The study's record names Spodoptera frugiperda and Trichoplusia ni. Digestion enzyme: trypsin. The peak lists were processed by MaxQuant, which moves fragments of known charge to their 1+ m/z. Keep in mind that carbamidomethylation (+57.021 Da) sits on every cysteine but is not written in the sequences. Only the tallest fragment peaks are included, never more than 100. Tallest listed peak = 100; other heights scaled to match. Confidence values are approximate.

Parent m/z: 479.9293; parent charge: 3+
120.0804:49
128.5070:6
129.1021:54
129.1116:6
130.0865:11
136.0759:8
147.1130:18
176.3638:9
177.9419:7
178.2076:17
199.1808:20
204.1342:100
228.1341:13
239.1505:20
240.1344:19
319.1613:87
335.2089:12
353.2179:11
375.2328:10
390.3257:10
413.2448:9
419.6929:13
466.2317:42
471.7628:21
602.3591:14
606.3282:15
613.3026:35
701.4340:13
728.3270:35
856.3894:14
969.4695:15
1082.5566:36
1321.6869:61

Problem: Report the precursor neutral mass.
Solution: The m/z less the proton mass (1.00728), all multiplied by 3, is 1436.766 Da.

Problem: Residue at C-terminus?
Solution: K, that is, lysine.

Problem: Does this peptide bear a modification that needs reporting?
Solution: The answer is yes: deamidation on N10.

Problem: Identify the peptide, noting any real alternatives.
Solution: {"VQKLLQDFFN(deam)GK": "very strong"}

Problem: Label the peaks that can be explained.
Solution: y2 (204.1342) | y3 (319.1613) | y11-NH3 (1321.6869) | y1-H2O (129.1021) | imm. F (120.0804) | y4 (466.2317) | y9 (1082.5566) | y6 (728.3270) | y5 (613.3026) | y1 (147.1130) | y8 (969.4695) | y7 (856.3894) | b2 (228.1341) | y7-H2O 2+ (419.6929) | y1-NH3 (130.0865) | b7 2+ (413.2448)